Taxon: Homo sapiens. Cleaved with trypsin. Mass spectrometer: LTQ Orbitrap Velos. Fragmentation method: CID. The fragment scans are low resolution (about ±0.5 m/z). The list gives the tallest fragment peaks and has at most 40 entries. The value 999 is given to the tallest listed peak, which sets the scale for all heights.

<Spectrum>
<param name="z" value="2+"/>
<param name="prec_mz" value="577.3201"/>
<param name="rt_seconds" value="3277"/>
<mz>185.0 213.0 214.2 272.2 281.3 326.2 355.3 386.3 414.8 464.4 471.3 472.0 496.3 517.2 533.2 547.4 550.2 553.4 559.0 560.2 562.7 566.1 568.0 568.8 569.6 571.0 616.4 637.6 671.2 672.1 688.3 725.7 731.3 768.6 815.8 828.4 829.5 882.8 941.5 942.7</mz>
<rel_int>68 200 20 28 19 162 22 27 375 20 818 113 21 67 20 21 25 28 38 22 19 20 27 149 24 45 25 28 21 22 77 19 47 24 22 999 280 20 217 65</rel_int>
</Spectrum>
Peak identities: b2 = 213.0, y2 = 272.2, b3 = 326.2, y3 = 386.3, y7^2 = 414.8, y8^2 = 471.3, y4 = 517.2, y5 = 616.4, b6 = 637.6, y6 = 731.3, b7 = 768.6, y7 = 828.4, y7 iso1 = 829.5, y8 = 941.5, y8 iso1 = 942.7
Proposed peptide: IVLPDVMNPR (confidence 99%)
Formula: C51H88N14O14S | Theoretical neutral mass: 1152.6325 Da | Mass error: -5.9 ppm | Backbone bonds with an ion: 7 of 9 | Species: Homo sapiens | Order not shown by the fragments: I1-V2, P9-R10